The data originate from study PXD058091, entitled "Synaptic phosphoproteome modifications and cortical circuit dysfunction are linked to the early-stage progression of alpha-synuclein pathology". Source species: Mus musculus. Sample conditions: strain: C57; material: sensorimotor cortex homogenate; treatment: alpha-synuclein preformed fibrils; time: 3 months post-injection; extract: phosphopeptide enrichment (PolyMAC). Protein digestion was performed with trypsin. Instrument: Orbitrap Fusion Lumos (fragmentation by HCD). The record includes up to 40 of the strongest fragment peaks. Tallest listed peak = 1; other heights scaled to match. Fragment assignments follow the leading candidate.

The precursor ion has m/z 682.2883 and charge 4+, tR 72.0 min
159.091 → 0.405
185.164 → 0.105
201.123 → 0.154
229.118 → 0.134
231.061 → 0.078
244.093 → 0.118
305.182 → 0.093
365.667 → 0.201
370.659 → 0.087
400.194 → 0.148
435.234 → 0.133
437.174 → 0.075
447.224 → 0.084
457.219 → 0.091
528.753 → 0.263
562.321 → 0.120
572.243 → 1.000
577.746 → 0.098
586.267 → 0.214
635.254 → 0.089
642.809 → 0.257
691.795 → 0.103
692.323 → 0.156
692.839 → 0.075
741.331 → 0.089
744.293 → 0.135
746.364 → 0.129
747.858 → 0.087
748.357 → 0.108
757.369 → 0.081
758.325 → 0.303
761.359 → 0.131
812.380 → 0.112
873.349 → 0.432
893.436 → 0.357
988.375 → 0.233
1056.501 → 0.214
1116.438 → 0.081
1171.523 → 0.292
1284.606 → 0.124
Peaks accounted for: 572.243 = b6; 873.349 = b8; 159.091 = immonium W; 893.436 = y8-98; 758.325 = b7; 1171.523 = y10-98; 528.753 = y9-98(2+); 642.809 = y11-98(2+); 988.375 = b9; 586.267 = y10-98(2+); 1056.501 = y9-98; 201.123 = y2-17; 400.194 = b4; 229.118 = internal-EV; 746.364 = y7-98; 1284.606 = y11-98; 562.321 = y5; 244.093 = internal-DQ; 691.795 = y11(2+); 577.746 = y9(2+); 305.182 = y3; 457.219 = b5; 635.254 = y10(2+); 741.331 = y12(2+); 370.659 = b7-18(2+); 447.224 = y8-98(2+); 1116.438 = b10; 231.061 = internal-DD; 437.174 = b8(2+)
Best match: GRADGDWDDQEVLDYFS(+79.97)DKESAK - confident, 98%
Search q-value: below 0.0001
Source protein: Bcl-2-associated transcription factor 1 (Bclaf1, Q8K019)
Species: Mus musculus
Precursor neutral mass: 2725.124 Da